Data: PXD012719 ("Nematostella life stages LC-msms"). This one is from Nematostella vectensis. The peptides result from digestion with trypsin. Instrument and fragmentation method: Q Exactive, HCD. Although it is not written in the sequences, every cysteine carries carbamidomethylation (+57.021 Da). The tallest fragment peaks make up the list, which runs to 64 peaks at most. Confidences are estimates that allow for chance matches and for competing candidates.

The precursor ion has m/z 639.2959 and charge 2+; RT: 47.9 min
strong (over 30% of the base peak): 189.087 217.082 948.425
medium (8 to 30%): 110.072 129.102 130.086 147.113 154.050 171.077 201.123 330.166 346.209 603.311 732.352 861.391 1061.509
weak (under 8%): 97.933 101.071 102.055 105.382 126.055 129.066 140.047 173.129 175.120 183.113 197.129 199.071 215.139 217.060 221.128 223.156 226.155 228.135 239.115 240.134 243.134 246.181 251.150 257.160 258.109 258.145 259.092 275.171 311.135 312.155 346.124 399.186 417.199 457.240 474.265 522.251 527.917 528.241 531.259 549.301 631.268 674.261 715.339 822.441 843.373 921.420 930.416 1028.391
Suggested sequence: SELSEEEQAQK
Probability correct: 99%
Modifications: none
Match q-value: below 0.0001
Species: Nematostella vectensis
Precursor neutral mass: 1276.577 Da
Order taken from the database: S1-E2
Fragment assignments: {"b2": 217.082, "a2": 189.087, "y8": 948.425, "y1-H2O": 129.102, "y7": 861.391, "y9": 1061.509, "y1": 147.113, "y6": 732.352, "b3": 330.166, "internal-LS": 201.123, "y3": 346.209, "y5": 603.311, "y1-NH3": 130.086, "internal-EQ": 258.109, "y4": 474.265, "y2": 275.171, "b3-H2O": 312.155, "internal-LS-CO": 173.129, "y2-NH3": 258.145, "immonium E": 102.055, "y8-H2O": 930.416, "internal-EL-CO": 215.139, "b2-H2O": 199.071, "immonium Q": 101.071, "y4-NH3": 457.240, "internal-EL": 243.134, "b4-H2O": 399.186, "y9^2": 531.259, "y2-H2O": 257.160, "b4": 417.199, "internal-LS-H2O": 183.113, "internal-EE": 259.092, "internal-SEE": 346.124, "y9-H2O^2": 522.251}